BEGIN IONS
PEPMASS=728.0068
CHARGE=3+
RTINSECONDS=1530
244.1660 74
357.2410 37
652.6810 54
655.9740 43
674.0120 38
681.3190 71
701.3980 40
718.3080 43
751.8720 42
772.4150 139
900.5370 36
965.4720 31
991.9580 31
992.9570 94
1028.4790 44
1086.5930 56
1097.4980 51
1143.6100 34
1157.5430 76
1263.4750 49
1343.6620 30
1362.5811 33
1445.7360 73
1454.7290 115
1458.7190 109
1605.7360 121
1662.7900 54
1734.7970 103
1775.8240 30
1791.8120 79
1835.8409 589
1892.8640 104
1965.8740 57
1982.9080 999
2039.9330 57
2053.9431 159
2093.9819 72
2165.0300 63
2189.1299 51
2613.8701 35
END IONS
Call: [Carbamidomethyl]-AAFTEC[Carbamidomethyl]C[Carbamidomethyl]QAADKAAC[Carbamidomethyl]LLPK
Reliability: low
Other possibilities: AAFTEC[Carbamidomethyl]C[Carbamidomethyl]QAAD[Carbamidomethyl]KAAC[Carbamidomethyl]LLPK (very low); AAFTE[Carbamidomethyl]C[Carbamidomethyl]C[Carbamidomethyl]QAADKAAC[Carbamidomethyl]LLPK (very low)
Precursor neutral mass: 2180.999 Da
Ion assignments for the first candidate: 244.17 y2, 701.40 y6, 900.54 y8, 991.96 y17++, 1086.59 y10, 1445.74 y13, 1605.74 y14, 1734.80 y15, 1835.84 y16, 1965.87 y17-NH3, 1982.91 y17, 2053.94 y18

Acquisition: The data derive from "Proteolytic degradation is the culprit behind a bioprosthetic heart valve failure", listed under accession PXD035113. Sample from Homo sapiens. Proteolysis was carried out with trypsin. Mass spectrometer used: maXis.